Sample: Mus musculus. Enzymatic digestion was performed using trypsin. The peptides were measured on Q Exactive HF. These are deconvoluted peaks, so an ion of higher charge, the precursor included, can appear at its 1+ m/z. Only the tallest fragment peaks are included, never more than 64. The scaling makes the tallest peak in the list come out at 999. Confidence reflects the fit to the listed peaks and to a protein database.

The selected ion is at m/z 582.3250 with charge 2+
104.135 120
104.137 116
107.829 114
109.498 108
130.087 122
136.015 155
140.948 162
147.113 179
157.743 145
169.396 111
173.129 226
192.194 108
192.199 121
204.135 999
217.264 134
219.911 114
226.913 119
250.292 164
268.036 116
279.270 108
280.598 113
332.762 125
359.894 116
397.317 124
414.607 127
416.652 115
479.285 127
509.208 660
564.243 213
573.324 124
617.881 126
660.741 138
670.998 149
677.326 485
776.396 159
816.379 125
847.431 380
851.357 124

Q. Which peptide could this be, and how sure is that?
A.
- [Gln->pyro-Glu]-QISHDLVAIGK [very strong]

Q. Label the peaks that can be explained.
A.
147.113	y1 +K
204.135	y2 +G
564.243	b5
677.326	b6 +L
776.396	b7 +V
847.431	b8 +A
130.087	y1-NH3
573.324	parent-H2O²⁺

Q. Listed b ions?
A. b5, b6, b7 and b8.

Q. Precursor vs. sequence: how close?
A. Calculated m/z 582.3246 implies an error of +0.7 ppm.

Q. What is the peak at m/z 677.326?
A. mz=677.326; ion=b6; description=the first 6 residues (QISHDL), charge 1+